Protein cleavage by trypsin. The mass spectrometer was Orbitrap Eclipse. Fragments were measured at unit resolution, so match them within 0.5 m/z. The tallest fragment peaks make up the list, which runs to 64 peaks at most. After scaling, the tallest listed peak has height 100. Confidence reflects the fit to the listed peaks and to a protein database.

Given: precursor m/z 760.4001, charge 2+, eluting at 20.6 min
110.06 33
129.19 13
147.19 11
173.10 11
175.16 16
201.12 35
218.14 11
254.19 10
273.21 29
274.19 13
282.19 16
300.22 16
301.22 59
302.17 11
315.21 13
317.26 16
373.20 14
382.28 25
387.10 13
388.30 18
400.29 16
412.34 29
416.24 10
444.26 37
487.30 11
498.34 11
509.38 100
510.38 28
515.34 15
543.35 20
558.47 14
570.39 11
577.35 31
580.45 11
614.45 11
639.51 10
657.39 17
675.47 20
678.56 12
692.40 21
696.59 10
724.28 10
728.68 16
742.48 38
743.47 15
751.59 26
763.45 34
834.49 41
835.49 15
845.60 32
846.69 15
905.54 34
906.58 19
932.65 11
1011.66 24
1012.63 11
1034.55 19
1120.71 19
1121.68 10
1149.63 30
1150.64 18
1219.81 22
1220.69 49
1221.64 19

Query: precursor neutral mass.
1518.786 Da = 2 × (m/z − 1.00728).

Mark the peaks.
129.19 (y1-18), 147.19 (y1), 218.14 (y2), 273.21 (a2), 301.22 (b2), 315.21 (y3), 382.28 (b3-18), 400.29 (b3), 412.34 (y4), 487.30 (b4), 509.38 (y5), 510.38 (y5 iso1), 570.39 (b5-18), 580.45 (y6), 657.39 (b6-18), 675.47 (b6), 751.59 (precursor-18^2), 845.60 (y9), 846.69 (y9 iso1), 932.65 (y10), 1011.66 (b10), 1012.63 (b10 iso1), 1120.71 (y12), 1121.68 (y12 iso1), 1219.81 (y13)

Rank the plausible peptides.
#1 HYVSTSPPAAPPPAK, confident

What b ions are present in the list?
b2, b3, b4, b6 and b10.

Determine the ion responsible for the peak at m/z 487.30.
The peak at m/z 487.30 is assigned to b4, which represents the first 4 residues (HYVS), charge 1+.